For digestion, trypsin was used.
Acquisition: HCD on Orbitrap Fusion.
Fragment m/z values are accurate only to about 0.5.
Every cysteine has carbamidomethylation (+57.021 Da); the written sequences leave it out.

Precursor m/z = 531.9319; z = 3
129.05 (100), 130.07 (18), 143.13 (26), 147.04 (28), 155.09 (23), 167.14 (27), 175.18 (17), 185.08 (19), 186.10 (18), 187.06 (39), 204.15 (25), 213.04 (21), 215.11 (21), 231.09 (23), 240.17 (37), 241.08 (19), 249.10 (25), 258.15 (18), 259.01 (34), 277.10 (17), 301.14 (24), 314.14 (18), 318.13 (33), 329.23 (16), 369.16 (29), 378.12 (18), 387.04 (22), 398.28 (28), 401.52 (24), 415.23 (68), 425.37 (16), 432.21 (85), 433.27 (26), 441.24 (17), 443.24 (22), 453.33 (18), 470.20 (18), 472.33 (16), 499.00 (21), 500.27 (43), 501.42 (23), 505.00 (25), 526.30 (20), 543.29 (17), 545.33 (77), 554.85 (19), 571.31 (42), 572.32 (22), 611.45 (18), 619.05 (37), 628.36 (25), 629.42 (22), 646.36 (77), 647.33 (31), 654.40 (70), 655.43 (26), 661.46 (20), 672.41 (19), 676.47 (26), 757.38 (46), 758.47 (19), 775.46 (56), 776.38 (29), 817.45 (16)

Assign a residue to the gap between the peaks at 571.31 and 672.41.
For a gap of 101.10, the match is threonine (T), with residue mass 101.05.

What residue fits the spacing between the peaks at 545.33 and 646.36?
A residue mass of 101.05, that of threonine (T), matches the observed gap of 101.03.

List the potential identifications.
KEEIATM(+15.99)ETINNGK, probability 0.99

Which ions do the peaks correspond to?
y1: 147.04
y2: 204.15
b2-H2O: 240.17
b2: 258.15
y3-NH3: 301.14
y3: 318.13
b3-H2O: 369.16
y4-NH3: 415.23
y4: 432.21
y4 13C: 433.27
b4: 500.27
a5: 543.29
y5: 545.33
b5: 571.31
y6-H2O: 628.36
y6: 646.36
y6 13C: 647.33
b6: 672.41
y7: 775.46
y7 13C: 776.38